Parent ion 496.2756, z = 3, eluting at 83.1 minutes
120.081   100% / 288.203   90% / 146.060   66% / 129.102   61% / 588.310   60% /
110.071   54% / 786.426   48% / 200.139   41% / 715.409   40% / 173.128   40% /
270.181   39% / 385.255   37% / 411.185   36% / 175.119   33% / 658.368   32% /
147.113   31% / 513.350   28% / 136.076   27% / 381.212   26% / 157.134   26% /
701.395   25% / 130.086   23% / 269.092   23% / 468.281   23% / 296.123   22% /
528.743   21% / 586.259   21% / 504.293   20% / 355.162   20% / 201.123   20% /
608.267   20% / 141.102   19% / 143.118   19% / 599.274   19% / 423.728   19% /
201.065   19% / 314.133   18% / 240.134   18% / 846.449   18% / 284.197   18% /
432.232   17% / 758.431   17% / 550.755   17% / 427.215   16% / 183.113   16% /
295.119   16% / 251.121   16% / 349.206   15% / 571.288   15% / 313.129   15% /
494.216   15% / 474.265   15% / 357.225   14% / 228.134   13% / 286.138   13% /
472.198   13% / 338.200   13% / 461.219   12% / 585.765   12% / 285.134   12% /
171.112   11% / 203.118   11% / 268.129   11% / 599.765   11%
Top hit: SLRFPGQLNADLR [very high]
Mods: none; Chemical formula: C65H107N21O19; Theoretical neutral mass: 1485.8052 Da; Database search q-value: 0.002; Neutral mass: 1485.805 Da; Specificity: one end was not made by the enzyme; Residues the ladder does not order: S1-L2, P5-G6, A10-D11
Peaks accounted for:
120.081	immonium F
173.128	a2+
175.119	y1+
183.113	b2-H2O+
201.123	b2+
288.203	y2+
357.225	b3+
474.265	y4+
504.293	b4+
571.288	y5-NH3+
588.310	y5+
658.368	b6+
701.395	y6+
758.431	a7+
786.426	b7+

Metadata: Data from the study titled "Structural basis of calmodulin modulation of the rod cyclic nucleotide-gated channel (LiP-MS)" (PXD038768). organism=Bos taurus. Sample conditions: material: rod outer segment membranes. Digestion protease: trypsin. MS instrument: Orbitrap Exploris 480 | fragmentation: HCD.